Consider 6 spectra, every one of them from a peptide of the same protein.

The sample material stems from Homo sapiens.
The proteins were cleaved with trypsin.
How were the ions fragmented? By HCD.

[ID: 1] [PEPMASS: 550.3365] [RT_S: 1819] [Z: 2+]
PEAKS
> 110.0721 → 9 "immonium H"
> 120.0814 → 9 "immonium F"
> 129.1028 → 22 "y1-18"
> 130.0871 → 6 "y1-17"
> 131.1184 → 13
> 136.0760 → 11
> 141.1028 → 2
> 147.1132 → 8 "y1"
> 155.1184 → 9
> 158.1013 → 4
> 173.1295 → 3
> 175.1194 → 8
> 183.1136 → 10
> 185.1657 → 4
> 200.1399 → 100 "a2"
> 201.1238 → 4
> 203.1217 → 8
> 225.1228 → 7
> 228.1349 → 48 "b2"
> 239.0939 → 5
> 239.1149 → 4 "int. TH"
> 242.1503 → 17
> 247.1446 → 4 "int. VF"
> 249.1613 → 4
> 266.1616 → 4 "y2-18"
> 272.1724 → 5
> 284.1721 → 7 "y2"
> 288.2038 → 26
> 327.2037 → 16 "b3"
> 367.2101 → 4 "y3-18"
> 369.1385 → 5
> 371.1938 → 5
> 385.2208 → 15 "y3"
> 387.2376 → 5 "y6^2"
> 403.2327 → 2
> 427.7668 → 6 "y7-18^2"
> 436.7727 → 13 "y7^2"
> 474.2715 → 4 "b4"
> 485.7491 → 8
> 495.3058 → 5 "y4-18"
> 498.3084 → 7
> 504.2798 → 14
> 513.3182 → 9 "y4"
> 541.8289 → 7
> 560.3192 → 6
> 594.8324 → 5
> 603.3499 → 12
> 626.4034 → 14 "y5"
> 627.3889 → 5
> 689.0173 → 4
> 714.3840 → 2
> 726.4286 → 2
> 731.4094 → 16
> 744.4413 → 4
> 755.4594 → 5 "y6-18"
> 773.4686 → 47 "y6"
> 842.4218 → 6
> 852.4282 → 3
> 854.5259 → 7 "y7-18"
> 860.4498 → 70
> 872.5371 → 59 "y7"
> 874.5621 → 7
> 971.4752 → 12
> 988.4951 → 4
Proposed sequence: NIVFLKTHK, probability 0.99

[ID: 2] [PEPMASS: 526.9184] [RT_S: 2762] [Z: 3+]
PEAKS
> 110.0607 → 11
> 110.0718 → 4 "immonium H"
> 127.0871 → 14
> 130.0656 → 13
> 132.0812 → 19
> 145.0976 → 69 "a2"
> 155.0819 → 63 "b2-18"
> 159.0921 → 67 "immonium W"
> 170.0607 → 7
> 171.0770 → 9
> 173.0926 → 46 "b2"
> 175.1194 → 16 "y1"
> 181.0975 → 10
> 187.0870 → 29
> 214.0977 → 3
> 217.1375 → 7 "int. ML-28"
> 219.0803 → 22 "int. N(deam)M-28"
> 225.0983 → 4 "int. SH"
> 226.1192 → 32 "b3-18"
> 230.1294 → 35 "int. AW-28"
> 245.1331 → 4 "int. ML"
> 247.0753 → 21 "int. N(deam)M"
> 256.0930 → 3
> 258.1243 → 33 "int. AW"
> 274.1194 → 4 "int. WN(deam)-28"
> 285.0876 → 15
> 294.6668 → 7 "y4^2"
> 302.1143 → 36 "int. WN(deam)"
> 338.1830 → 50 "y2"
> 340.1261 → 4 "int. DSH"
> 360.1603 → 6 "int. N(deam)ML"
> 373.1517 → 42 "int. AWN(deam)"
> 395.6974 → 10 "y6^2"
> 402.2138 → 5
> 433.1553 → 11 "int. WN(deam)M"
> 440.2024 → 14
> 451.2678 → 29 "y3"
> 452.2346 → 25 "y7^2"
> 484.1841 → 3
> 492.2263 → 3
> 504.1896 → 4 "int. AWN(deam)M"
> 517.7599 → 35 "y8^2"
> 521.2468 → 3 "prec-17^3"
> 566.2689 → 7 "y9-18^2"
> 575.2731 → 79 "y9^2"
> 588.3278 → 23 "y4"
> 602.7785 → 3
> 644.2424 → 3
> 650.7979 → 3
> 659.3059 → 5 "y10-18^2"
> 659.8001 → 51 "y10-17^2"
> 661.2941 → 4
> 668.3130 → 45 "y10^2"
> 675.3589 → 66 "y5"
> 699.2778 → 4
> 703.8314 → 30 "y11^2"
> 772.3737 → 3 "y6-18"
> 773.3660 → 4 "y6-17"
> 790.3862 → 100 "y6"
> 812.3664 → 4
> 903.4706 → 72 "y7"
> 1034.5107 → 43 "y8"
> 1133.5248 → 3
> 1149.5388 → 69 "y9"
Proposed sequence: ATAWN(deam)MLDSHLYR, probability 0.99

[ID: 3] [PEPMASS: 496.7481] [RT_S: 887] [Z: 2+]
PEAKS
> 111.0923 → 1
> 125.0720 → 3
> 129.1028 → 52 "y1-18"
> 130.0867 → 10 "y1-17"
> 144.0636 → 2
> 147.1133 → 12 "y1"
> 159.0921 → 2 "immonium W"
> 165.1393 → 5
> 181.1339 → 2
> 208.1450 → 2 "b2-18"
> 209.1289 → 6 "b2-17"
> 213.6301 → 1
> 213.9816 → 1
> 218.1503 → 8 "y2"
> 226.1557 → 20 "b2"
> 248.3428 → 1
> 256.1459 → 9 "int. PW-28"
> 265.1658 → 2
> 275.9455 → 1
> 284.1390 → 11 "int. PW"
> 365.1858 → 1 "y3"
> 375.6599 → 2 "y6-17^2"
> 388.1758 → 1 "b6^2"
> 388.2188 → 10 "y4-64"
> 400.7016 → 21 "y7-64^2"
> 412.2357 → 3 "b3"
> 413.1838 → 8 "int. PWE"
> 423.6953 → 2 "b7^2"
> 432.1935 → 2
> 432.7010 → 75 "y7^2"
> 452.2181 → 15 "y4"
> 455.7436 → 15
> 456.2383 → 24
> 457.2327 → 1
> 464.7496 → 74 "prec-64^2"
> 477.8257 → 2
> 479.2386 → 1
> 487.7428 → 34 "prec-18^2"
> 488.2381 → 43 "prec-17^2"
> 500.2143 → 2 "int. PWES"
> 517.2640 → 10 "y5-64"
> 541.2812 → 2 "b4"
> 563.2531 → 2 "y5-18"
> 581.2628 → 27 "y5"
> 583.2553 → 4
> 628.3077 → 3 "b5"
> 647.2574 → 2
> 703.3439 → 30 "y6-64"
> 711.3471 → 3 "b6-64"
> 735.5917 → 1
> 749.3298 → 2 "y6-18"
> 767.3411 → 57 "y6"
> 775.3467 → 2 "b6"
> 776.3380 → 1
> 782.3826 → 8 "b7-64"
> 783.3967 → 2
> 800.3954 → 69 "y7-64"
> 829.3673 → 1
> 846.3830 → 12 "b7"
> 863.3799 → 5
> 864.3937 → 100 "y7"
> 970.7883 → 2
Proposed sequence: KPWESM(ox)AK, probability 0.99

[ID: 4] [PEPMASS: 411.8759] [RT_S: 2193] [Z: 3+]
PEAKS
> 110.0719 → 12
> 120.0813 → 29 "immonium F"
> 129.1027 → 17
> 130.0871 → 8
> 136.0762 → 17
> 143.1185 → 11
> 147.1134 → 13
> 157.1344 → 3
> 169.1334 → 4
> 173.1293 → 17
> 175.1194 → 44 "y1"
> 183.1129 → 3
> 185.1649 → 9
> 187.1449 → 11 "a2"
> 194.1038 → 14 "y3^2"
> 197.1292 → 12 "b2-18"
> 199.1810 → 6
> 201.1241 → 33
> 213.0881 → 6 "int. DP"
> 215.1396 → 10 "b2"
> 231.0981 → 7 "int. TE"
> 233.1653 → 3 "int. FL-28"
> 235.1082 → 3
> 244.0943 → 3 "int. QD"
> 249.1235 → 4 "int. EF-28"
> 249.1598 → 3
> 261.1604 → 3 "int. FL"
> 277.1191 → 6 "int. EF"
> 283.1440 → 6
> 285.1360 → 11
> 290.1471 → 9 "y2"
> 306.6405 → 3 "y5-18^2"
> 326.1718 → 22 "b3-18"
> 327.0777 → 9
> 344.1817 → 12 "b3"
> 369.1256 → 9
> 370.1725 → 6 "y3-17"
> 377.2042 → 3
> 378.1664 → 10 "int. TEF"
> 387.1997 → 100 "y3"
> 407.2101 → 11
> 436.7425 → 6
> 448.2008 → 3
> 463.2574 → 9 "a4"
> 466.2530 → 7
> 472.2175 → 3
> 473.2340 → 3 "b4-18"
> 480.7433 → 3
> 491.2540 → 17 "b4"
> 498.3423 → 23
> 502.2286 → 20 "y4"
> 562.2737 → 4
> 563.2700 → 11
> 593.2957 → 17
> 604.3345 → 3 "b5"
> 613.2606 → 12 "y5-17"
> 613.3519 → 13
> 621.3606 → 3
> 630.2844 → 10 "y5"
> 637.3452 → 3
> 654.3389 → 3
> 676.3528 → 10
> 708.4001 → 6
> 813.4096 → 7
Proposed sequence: LTEFLQDPDR, probability 0.99

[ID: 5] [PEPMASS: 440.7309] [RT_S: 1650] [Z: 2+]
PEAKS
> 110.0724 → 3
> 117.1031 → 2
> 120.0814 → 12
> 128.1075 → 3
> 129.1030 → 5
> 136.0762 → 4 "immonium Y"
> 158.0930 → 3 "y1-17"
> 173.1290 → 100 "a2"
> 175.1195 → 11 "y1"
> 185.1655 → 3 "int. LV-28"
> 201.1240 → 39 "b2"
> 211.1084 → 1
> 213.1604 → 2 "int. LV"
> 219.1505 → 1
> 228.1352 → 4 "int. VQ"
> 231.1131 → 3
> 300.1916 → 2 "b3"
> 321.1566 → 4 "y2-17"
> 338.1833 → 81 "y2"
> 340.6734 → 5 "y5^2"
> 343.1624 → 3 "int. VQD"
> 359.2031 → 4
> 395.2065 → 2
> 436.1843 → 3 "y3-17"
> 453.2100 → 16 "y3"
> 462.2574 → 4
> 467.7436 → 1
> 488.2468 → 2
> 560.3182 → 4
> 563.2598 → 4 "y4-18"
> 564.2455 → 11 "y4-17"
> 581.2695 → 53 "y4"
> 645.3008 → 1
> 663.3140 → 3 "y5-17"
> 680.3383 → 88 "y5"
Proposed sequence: SLVQDYR, probability 0.99

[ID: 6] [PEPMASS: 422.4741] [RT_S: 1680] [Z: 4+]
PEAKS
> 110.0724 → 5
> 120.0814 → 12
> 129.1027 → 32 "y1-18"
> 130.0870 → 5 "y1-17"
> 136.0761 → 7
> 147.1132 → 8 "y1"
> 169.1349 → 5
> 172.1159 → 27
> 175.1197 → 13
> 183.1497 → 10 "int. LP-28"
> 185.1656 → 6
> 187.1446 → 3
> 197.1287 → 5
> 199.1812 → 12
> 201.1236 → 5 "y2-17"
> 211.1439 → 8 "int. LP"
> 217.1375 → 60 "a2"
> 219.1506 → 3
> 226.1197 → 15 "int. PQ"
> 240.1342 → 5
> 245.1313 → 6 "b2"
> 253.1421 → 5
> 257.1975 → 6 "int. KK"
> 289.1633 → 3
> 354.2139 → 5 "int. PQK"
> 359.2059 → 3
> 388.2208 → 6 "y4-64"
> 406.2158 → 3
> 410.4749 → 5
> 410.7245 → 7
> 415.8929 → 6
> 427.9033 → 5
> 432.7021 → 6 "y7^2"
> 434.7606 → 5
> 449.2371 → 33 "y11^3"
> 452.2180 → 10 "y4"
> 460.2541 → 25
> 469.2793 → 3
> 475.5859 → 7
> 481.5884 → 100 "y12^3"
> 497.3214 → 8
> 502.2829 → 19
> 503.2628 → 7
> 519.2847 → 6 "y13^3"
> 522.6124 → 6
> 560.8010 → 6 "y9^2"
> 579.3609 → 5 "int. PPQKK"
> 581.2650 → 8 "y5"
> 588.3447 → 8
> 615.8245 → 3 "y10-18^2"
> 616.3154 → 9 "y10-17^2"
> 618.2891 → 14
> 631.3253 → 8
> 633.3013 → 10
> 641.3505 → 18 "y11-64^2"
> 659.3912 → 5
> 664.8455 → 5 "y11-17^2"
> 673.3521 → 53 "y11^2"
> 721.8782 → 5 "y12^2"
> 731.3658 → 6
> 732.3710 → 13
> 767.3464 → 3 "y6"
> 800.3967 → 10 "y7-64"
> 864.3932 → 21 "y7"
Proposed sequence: MLPPQKKPWESM(ox)AK, probability 0.99

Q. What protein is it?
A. Galactosylceramide sulfotransferase (GAL3ST1, Q99999).

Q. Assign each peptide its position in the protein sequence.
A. MLPPQKKPWESMAK (1-14), KPWESMAK (7-14), NIVFLKTHK (77-85), SLVQDYR (124-130), LTEFLQDPDR (193-202), ATAWNMLDSHLYR (297-309).

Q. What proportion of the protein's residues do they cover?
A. Coverage by residue: 53 of 423 (13%).